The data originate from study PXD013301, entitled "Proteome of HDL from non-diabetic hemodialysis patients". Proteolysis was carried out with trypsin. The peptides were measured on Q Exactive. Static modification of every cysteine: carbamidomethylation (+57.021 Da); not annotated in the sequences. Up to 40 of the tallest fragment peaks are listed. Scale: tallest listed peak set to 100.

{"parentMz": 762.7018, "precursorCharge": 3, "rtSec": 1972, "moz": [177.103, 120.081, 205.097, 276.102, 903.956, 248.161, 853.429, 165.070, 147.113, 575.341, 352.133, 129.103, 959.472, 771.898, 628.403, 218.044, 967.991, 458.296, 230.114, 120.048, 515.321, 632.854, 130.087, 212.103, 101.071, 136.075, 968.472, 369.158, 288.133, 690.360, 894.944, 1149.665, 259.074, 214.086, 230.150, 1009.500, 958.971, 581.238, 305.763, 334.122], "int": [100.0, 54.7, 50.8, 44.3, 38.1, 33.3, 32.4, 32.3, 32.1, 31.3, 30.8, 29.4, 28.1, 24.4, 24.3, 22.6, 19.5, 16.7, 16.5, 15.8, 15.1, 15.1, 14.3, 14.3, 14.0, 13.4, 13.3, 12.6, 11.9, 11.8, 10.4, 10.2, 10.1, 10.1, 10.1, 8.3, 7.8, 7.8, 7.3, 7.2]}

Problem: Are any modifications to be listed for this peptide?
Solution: Yes, record oxidation on M3.

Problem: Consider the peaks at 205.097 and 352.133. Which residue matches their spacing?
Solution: Observed 147.036, residue mass 147.035, matched to methionine (M) with oxidation.

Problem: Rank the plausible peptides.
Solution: GFM[Oxidation]QTYYDDHLRDLGPLTK
Confidence: 0.99

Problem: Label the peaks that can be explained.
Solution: 177.103 [a2+] | 120.081 [Imm-F] | 205.097 [b2+] | 276.102 [internal M[Oxidation]Q] | 903.956 [y15++] | 248.161 [y2+] | 853.429 [y14++] | 147.113 [y1+] | 575.341 [y10++] | 352.133 [b3+] | 129.103 [y1-H2O+] | 959.472 [y16-NH3++] | 771.898 [y13++] | 628.403 [y6+] | 967.991 [y16++] | 458.296 [y4+] | 230.114 [internal QT] | 515.321 [y5+] | 632.854 [y11++] | 130.087 [y1-NH3+] | 212.103 [internal QT-H2O] | 101.071 [Imm-Q] | 136.075 [Imm-Y] | 288.133 [b3-CH4SO+] | 894.944 [y15-H2O++] | 1149.665 [y10+] | 230.150 [y2-H2O+] | 958.971 [y16-H2O++] | 581.238 [b5+] | 334.122 [b3-H2O+]